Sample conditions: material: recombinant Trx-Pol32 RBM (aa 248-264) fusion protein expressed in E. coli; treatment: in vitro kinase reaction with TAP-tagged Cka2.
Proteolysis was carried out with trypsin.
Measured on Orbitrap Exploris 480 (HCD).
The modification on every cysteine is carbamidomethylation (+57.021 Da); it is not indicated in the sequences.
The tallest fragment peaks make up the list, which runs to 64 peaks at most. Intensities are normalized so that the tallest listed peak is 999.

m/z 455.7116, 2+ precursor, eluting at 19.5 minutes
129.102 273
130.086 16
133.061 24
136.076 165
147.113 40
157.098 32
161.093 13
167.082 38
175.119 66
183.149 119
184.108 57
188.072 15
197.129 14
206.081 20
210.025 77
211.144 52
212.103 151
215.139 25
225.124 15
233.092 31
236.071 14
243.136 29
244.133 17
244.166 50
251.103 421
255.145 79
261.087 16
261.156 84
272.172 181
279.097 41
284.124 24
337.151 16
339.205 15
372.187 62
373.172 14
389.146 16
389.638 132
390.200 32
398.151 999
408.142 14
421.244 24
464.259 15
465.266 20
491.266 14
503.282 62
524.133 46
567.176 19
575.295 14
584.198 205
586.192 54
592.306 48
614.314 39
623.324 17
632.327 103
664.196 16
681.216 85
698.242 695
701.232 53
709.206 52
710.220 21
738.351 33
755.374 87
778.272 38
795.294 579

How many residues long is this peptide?
It contains 7 residues.

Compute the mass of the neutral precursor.
909.409 Da, from (m/z − 1.00728) × 2.

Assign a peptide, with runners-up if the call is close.
DYEIENK
P(correct): 95%
Alternative assignments: none

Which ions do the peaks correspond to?
251.103 -> a(2) | 129.102 -> y(1)-H2O | 136.076 -> immonium Y | 632.327 -> y(5) | 261.156 -> y(2) | 372.187 -> y(3)-H2O | 503.282 -> y(4) | 279.097 -> b(2) | 147.113 -> y(1) | 614.314 -> y(5)-H2O | 390.200 -> y(3) | 243.136 -> y(4)-H2O^2 | 244.133 -> y(2)-NH3 | 130.086 -> y(1)-NH3 | 261.087 -> b(2)-H2O | 373.172 -> y(3)-NH3 | 408.142 -> b(3)

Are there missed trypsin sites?
Missed cleavages: none.

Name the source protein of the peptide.
Casein kinase II subunit alpha (CKA1, P15790, Saccharomyces cerevisiae), residues 39 to 45.

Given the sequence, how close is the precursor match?
Error +0.7 ppm vs. calculated m/z 455.7113.

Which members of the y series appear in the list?
y1, y2, y3, y4 and y5.